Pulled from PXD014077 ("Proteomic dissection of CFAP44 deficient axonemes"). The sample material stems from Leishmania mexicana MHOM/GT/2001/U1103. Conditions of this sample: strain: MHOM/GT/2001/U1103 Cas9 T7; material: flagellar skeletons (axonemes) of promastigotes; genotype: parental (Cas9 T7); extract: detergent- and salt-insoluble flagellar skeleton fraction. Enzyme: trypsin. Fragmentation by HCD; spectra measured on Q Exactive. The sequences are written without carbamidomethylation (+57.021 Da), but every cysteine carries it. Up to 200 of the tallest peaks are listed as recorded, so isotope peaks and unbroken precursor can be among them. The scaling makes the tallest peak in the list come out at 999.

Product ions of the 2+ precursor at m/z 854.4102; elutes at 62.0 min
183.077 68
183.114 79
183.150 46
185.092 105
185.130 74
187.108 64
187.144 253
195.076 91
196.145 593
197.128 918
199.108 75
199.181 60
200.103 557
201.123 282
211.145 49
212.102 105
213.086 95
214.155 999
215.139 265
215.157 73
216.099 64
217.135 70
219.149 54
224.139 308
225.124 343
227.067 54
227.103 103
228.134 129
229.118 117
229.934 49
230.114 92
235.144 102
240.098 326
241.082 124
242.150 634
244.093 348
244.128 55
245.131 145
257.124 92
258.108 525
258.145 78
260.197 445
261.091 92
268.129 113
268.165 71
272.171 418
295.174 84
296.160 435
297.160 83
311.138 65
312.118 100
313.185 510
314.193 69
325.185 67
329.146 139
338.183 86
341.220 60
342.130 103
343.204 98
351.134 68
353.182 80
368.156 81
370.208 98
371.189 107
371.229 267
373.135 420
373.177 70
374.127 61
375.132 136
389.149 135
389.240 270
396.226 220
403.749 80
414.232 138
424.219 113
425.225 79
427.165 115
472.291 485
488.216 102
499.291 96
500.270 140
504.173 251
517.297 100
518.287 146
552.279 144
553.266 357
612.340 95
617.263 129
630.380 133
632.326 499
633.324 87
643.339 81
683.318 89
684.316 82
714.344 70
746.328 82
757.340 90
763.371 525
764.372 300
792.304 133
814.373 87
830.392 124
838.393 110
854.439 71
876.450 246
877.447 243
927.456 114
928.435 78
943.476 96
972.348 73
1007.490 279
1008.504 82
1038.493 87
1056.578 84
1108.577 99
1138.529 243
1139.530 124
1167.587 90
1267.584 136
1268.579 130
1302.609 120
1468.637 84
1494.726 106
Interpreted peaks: y2 +LK at 260.197; y3 +E at 389.240; y4 +E at 518.287; y5 +N at 632.326; y6 +M at 763.371; y7 +L at 876.450; y8 +M at 1007.490; y9 +M at 1138.529; y10 +E at 1267.584; b2 +QL at 242.150; b3 +A at 313.185; y3-H2O at 371.229; y4-H2O at 500.270; b2-H2O at 224.139; b2-NH3 at 225.124; b3-H2O at 295.174; b3-NH3 at 296.160; b4-NH3 at 424.219; b5-H2O at 552.279; b5-NH3 at 553.266; b6-H2O at 683.318; b8-NH3 at 928.435; a2 at 214.155; int. AQE-H2O at 311.138; int. AQE at 329.146; int. NEE at 373.135; int. MNE at 375.132; int. QEM at 389.149; int. LMNE at 488.216; int. MNEE at 504.173; a2+i at 215.157; b3-NH3+i at 297.160; y5+i at 633.324; y6+i at 764.372; y7+i at 877.447; y9+i at 1139.530; y10+i at 1268.579
Peptide call: QLAQEMMLMNEELK
Est. probability: 99%
Formula: C71H122N18O24S3
Error: +1.0 ppm
Matched intensity: 45%
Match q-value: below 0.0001
Protein match: Cilia- and flagella-associated protein 53 (LMXM_23_1450, E9AWH7)
Organism: Leishmania mexicana
Observed mass: 1706.806 Da